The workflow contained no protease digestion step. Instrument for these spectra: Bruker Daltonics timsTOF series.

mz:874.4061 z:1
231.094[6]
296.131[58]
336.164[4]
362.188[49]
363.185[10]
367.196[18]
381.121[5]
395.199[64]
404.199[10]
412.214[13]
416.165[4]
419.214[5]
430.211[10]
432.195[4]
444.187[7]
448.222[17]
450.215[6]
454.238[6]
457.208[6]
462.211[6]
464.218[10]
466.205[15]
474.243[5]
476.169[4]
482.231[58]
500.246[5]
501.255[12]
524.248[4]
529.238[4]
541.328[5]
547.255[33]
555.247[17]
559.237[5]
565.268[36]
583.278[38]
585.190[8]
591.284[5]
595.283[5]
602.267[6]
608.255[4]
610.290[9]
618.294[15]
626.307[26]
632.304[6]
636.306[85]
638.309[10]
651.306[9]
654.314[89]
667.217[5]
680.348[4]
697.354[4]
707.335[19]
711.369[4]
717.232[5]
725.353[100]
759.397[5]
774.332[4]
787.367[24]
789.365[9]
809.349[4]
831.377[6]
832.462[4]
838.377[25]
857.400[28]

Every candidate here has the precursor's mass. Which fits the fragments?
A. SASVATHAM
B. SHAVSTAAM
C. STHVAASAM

Answer B: SHAVSTAAM. Matched fragment ions of the b and y series: 3 for A, 7 for B and 4 for C.

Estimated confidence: secure, 99%
Marked peaks: 787.367 y8 | 296.131 b3 | 395.199 b4 | 482.231 b5 | 583.278 b6 | 654.314 b7 | 725.353 b8 | 632.304 y7-H2O | 464.218 b5-H2O | 565.268 b6-H2O | 636.306 b7-H2O | 707.335 b8-H2O | 454.238 a5 | 697.354 a8